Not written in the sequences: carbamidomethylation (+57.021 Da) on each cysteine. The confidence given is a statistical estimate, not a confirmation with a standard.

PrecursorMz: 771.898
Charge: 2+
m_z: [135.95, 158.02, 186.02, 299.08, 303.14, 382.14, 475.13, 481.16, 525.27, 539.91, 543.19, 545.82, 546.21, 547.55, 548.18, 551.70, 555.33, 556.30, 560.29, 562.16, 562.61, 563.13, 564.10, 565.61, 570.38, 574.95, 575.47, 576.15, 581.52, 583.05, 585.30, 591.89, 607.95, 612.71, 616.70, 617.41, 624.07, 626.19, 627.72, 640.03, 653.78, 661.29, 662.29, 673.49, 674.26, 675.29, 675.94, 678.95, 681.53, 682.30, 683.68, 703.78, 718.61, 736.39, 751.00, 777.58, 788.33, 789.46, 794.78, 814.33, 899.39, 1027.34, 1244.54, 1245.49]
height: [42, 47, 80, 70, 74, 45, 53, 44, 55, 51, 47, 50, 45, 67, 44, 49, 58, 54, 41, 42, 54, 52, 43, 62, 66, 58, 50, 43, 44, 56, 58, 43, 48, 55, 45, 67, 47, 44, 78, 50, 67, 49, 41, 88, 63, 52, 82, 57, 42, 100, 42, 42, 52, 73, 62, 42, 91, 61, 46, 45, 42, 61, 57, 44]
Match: NAITVQQGNAAGGDVK [high]
PTMs: none
Share of listed intensity explained: 17%
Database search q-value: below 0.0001
Source protein: Peptidase C14, caspase catalytic subunit p20 (Tery_1841, Q114H7)
Location: 1311-1326
Species: Trichodesmium erythraeum
Observed mass: 1541.781 Da
Residues whose order the peaks leave open: N1-A2, T4-Q7, G8-N9, G12-K16
Matched peaks:
475.13 y5
546.21 y6
617.41 y7
788.33 y9
1244.54 y13
186.02 b2
299.08 b3
382.14 b4-H2O
158.02 a2
1245.49 y13 isotope

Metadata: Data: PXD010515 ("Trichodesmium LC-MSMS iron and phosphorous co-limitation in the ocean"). The sample under study is from Trichodesmium erythraeum IMS101. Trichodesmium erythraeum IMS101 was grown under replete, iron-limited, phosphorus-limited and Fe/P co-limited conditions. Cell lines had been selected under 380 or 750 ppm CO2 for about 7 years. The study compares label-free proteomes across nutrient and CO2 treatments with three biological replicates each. Recorded for this sample: strain: IMS101. The proteins underwent trypsin digestion. MS used: Orbitrap Fusion. Low-resolution MS/MS; allow 0.5 m/z on fragment masses.